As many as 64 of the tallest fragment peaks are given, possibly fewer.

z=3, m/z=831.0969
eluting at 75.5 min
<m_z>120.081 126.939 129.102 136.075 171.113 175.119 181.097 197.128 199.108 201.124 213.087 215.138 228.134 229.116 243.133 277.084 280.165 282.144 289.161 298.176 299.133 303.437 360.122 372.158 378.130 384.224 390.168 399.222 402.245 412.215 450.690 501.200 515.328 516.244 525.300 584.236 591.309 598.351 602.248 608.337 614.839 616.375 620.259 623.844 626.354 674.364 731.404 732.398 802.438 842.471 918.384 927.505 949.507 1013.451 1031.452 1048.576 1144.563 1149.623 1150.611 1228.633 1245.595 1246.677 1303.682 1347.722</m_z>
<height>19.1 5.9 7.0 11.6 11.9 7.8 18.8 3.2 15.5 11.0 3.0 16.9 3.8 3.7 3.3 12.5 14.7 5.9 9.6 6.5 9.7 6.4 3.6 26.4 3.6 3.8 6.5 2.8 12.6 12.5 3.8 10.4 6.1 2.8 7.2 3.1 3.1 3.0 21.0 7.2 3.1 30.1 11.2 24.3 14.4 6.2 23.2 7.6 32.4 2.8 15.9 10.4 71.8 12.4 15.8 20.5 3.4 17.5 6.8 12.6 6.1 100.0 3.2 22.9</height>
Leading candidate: ELM(+15.99)ETPSNLLTPTVFADTLINR (confidence 0.99)
Mods: oxidation on M3 | Theoretical neutral mass: 2490.2676 Da | Intensity explained: 85% | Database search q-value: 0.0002 | Neutral mass: 2490.269 Da | Residues whose order the peaks leave open: E1-L2, E4-T5, P6-N8
Interpreted peaks: imm. F at 120.08; int. TP-CO at 171.11; y1 at 175.12; int. TP-H2O at 181.10; int. TP at 199.11; int. TV at 201.12; a2 at 215.14; int. NL at 228.13; b2 at 243.13; int. M(+15.99)E at 277.08; int. PTV-H2O at 280.17; y2 at 289.16; int. PTV at 298.18; int. PSN at 299.13; int. M(+15.99)ET-H2O at 360.12; b3-H2O at 372.16; int. M(+15.99)ET at 378.13; b3 at 390.17; int. TPTV at 399.22; y3 at 402.25; int. PSNL at 412.22; b4-H2O at 501.20; y4 at 515.33; int. PSNLL at 525.30; b5-H2O at 602.25; y11-H2O²⁺ at 614.84; y5 at 616.38; b5 at 620.26; y11²⁺ at 623.84; int. PSNLLT at 626.35; y12²⁺ at 674.36; y6 at 731.40; y7 at 802.44; b8 at 918.38; y17-H2O²⁺ at 927.51; y8 at 949.51; b9-H2O at 1013.45; y9 at 1048.58; y10 at 1149.62; b11 at 1245.60; y11 at 1246.68; y12 at 1347.72

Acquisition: Cleavage enzyme: trypsin. Precursors were fragmented using HCD.